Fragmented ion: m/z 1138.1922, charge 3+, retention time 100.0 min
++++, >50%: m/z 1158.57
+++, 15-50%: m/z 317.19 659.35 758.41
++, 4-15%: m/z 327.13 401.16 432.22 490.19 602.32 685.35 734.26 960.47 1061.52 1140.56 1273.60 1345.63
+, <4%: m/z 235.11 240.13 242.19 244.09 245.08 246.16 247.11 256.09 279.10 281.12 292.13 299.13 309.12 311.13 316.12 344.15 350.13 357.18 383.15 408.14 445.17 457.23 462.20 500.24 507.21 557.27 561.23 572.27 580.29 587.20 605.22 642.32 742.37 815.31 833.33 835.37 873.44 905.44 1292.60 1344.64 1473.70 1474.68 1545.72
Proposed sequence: EGSAYDEVLKEAQDLGYAEADPTSDVGGLDAAR (strong)
Mods: none | Calculated mass: 3411.5590 Da | Source protein: Homoserine dehydrogenase (BG04_1965, A0A0B6AKS9) | Residues: 173-205
Marked peaks: {"y2": 246.16, "y3": 317.19, "y4": 432.22, "y6": 602.32, "y7": 659.35, "y8": 758.41, "y9": 873.44, "y10": 960.47, "y11": 1061.52, "y12": 1158.57, "y13": 1273.60, "y14": 1344.64, "b12": 1292.60, "y7-17": 642.32, "y12-18": 1140.56, "b3-18": 256.09, "b4-18": 327.13, "b5-18": 490.19, "b6-18": 605.22, "b7-18": 734.26, "b8-18": 833.33, "int AY": 235.11, "int LK": 242.19, "int QD": 244.09, "int DE": 245.08, "int YD": 279.10, "int GYA": 292.13, "int EAD": 316.12, "int DEV": 344.15, "int AYD": 350.13, "int QDL": 357.18, "int DPTS": 401.16, "int DEVL": 457.23, "int PTSDV": 500.24, "int YDEV": 507.21}

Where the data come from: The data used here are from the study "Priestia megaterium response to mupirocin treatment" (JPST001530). The sample analysed here came from Priestia megaterium NBRC 15308 = ATCC 14581. Conditions of this sample: strain: NBRC 15308 (ATCC 14581). The digestion used trypsin. The data come from Q Exactive.